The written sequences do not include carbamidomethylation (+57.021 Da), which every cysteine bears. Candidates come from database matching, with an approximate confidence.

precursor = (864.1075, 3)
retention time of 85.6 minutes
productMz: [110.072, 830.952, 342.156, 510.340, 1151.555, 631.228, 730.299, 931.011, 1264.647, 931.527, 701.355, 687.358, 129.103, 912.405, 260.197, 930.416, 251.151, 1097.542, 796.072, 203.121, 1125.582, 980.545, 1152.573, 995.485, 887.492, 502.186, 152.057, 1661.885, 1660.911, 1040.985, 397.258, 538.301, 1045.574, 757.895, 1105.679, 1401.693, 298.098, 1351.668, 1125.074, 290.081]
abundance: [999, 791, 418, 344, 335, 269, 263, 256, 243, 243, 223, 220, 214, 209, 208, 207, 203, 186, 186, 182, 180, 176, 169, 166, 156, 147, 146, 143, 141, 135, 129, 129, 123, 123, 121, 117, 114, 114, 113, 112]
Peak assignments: 260.197: y2 +IK; 397.258: y3 +H; 510.340: y4 +L; 1660.911: y16; 830.952: y16^2+; 887.492: y17^2+ +L; 931.011: y18^2+ +S; 980.545: y19^2+ +V; 1125.074: y21^2+ +CE; 796.072: y22^3+ +H; 342.156: b3 +FGH; 502.186: b4 +C; 631.228: b5 +E; 730.299: b6 +V; 930.416: b8 +SL; 1040.985: b20^2+; 1097.542: b21^2+ +L; 129.103: y1-H2O; 912.405: b8-H2O; 251.151: int LH; 290.081: int CE; 298.098: int HC; 110.072: immonium H; 1125.582: y21^2+ isotope
Call: FGHCEVSLPGGCAIGARPVDLHIK - 0.90
Modified residues: only the fixed ones | Molecular formula: C113H180N34O32S2 | Calculated monoisotopic mass: 2589.2944 Da | Precursor error: +2.4 ppm | Matched intensity: 69% | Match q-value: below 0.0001 | Protein match: UDP-N-acetylglucosamine 1-carboxyvinyltransferase (murA, A0AAI8MMJ4) | Organism: Helicobacter cinaedi | Observed mass: 2589.301 Da | Residues whose order the peaks leave open: F1-G2, P9-D20, I23-K24

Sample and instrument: Sample from Helicobacter cinaedi CCUG 18818 = ATCC BAA-847. Recorded for this sample: strain: ATCC BAA-847. Digestion of the proteins employed trypsin. Acquisition instrument: Q Exactive HF.